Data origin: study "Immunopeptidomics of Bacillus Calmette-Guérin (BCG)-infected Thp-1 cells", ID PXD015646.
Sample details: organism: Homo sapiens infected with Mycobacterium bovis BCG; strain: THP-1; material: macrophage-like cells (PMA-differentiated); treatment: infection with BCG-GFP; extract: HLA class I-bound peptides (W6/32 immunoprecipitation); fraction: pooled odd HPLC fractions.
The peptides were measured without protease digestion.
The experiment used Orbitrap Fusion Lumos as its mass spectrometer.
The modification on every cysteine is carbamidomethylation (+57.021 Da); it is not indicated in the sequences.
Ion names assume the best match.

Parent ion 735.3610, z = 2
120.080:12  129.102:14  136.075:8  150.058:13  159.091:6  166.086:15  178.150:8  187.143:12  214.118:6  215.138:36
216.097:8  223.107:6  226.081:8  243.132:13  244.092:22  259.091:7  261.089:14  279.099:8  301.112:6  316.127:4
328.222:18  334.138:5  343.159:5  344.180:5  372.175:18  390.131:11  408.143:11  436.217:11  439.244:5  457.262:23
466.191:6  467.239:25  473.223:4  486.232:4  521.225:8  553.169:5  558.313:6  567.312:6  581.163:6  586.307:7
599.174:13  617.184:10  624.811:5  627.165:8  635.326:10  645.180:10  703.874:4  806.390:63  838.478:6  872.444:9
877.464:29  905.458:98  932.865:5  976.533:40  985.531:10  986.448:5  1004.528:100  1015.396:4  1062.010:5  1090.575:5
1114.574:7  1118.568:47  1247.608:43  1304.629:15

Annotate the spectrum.
166.086 y1 +F | 223.107 y2 +G | 466.191 y4 +NE | 467.239 b3 +RYF | 635.326 b5 +PA | 806.390 b7 +GN | 905.458 b8 +V | 1004.528 b9 +V | 1118.568 b10 +N | 1247.608 b11 +E | 1304.629 b12 +G | 334.138 y3-H2O | 986.448 y10-NH3 | 439.244 a3 | 877.464 a8 | 976.533 a9 | 1090.575 a10 | 214.118 int(NV) | 216.097 int(NE-CO) | 226.081 int(NE-H2O) | 244.092 int(NE) | 301.112 int(NEG) | 343.159 int(VNE) | 120.080 imm F | 136.075 imm Y

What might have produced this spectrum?
1) RYFPAGNVVNEGF	99%

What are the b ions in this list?
b3, b5, b7, b8, b9, b10, b11 and b12.